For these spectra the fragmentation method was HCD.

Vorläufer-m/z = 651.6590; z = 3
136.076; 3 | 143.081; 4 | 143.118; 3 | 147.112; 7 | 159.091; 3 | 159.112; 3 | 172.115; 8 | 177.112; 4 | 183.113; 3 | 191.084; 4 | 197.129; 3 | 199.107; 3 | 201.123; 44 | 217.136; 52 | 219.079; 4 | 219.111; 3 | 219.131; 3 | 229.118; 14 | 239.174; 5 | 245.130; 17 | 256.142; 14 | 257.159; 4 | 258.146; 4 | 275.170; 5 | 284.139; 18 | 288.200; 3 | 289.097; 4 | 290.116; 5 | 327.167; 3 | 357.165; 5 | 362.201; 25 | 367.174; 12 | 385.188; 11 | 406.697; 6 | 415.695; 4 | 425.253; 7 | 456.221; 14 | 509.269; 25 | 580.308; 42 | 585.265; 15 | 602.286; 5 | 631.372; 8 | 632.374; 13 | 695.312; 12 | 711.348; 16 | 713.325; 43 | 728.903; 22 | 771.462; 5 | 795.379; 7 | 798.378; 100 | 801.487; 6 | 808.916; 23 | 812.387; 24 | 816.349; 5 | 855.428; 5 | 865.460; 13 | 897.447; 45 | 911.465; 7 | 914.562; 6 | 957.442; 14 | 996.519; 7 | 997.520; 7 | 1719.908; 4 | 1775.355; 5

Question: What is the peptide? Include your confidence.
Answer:
  MLPWTAEQVVSMAFSQK (firm)

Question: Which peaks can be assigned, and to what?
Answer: 147.112 is y1 +K, 275.170 is y2 +Q, 362.201 is y3 +S, 509.269 is y4 +F, 580.308 is y5 +A, 711.348 is y6 +M, 798.378 is y7 +S, 897.447 is y8 +V, 996.519 is y9 +V, 911.465 is y16(2+), 245.130 is b2 +ML, 957.442 is b8, 257.159 is y2-H2O, 258.146 is y2-NH3, 217.136 is a2, 191.084 is internal SM-CO, 219.079 is internal SM, 219.111 is internal AF, 256.142 is internal PW-CO, 284.139 is internal PW, 290.116 is internal SMA, 367.174 is internal PWT-H2O, 385.188 is internal PWT, 456.221 is internal PWTA, 585.265 is internal PWTAE, 713.325 is internal PWTAEQ, 159.091 is immonium W, 997.520 is y9 13C

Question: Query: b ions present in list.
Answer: b2 and b8.

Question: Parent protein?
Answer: Cytoskeleton-associated protein 5 (CKAP5, Q14008), residues 711 to 727.